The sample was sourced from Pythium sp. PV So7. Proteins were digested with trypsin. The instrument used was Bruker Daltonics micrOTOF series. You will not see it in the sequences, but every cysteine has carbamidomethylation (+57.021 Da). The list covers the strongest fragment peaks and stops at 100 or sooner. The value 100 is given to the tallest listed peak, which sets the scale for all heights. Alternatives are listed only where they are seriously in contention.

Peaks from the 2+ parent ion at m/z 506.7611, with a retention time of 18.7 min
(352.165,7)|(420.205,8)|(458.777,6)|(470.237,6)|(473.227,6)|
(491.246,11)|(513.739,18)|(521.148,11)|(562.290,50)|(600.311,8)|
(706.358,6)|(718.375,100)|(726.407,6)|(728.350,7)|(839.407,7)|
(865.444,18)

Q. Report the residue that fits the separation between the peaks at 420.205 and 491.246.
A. The residue mass of alanine (A) is 71.037, which matches the gap of 71.041.

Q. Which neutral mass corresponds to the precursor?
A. 1011.508 Da [(m/z − 1.00728) × 2].

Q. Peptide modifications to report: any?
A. None to report.

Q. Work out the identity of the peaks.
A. y4 at 420.205; y5 at 491.246; y6 at 562.290; y8 at 718.375; y9 at 865.444; b3 at 352.165

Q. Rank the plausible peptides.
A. FFGVAADTGK
P(correct): 99%

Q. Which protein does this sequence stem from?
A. glucan endo-1,3-beta-D-glucosidase (P43SY_012118, A0AAD5LTQ3, Pythium insidiosum), residues 288 to 297.

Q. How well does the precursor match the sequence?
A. The calculated m/z is 506.7585, so the error is +5.0 ppm.

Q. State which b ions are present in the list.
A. b3.

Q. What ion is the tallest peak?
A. Ion: y8. m/z: 718.375. Corresponds to the last 8 residues (GVAADTGK), charge 1+.